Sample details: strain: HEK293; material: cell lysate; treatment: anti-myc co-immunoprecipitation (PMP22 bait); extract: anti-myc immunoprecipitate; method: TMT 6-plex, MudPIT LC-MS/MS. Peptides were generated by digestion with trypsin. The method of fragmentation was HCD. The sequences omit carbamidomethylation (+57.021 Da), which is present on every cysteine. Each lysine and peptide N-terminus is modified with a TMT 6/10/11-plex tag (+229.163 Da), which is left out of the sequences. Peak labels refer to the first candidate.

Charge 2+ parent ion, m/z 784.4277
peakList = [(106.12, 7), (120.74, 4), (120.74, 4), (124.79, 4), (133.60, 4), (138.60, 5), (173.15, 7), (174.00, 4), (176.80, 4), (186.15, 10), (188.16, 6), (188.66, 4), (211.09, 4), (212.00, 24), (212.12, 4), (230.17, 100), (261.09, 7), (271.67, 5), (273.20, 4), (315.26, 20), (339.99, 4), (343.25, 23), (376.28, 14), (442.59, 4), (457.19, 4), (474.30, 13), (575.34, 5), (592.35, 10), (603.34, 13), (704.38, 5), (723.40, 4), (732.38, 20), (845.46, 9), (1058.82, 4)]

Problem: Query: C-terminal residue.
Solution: Lysine [K].

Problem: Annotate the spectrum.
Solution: 376.28 (y1); 592.35 (y3); 723.40 (y4); 343.25 (b1); 474.30 (b2); 603.34 (b3); 732.38 (b4); 845.46 (b5); 315.26 (a1); 575.34 (a3); 704.38 (a4); 230.17 (tag ion)

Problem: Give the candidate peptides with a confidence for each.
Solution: LMEEIMSEK
Match confidence: 0.99
Other candidates: none

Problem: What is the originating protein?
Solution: Probable ATP-dependent RNA helicase DDX5 (DDX5, P17844), residues 332 to 340.